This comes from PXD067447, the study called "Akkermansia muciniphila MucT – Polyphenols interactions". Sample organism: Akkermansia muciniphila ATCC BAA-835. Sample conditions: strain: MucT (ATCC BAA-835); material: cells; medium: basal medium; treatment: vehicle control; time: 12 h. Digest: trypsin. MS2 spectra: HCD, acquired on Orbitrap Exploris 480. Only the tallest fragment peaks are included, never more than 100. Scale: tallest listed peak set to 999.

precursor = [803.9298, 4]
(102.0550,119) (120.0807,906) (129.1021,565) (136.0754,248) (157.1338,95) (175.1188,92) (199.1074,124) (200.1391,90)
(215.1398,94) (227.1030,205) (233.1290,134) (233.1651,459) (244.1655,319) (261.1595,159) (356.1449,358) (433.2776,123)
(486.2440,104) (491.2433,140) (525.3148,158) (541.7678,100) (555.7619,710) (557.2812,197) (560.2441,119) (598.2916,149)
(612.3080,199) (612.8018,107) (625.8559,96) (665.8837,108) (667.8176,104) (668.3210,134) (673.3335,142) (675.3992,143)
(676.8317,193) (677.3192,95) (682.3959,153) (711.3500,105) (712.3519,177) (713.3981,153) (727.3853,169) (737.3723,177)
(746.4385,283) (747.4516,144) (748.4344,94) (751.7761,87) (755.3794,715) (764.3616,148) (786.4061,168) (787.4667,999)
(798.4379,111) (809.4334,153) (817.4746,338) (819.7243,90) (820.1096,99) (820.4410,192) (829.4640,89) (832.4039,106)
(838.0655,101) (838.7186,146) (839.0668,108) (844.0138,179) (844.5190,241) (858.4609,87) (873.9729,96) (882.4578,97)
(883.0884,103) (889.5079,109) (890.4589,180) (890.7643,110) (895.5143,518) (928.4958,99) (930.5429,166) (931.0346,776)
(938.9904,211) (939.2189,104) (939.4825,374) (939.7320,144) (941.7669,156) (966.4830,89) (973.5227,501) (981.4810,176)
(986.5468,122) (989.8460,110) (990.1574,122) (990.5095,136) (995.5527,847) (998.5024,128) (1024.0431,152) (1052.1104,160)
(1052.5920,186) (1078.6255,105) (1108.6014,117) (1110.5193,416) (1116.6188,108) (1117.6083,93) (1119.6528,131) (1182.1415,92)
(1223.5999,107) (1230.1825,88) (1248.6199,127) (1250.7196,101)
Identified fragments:
y13 2+	787.4667
y17 2+	995.5527
y16 2+	931.0346
b7	755.3794
b10 2+	555.7619
y1-H2O	129.1021
y15 2+	895.5143
b10	1110.5193
internal-PEE	356.1449
y2	244.1655
y14 2+ 13C	844.5190
internal-PE	227.1030
b11 2+	612.3080
b5	557.2812
b12 2+	676.8317
y21 3+ 13C	820.4410
y14 2+	844.0138
b13 2+	712.3519
b7-H2O	737.3723
b9	981.4810
a7	727.3853
y18 2+	1052.1104
y13 3+	525.3148
y11 2+	682.3959
b9 2+	491.2433
b26 3+	990.5095
b12-NH3 2+	668.3210
y9	1119.6528
internal-PT	199.1074
y17-H2O 2+	986.5468
imm(E)	102.0550
y19 2+	1116.6188
b11	1223.5999
b12-H2O 2+	667.8176
b4	486.2440
y10	1250.7196
y21 3+	820.1096
y10 2+	625.8559
Rank 1: TNNRAPTPEEIEACLPIIMHEIRVIQPK 0.99
Formula: C140H234N40O42S2 | Monoisotopic mass: 3211.6846 Da | Precursor mass error: +1.7 ppm | Backbone bonds with an ion: 14 of 27 | From protein: Type-4 uracil-DNA glycosylase (Amuc_1116, B2UR57) | Position in protein: 195-222 | Protein's organism: Akkermansia muciniphila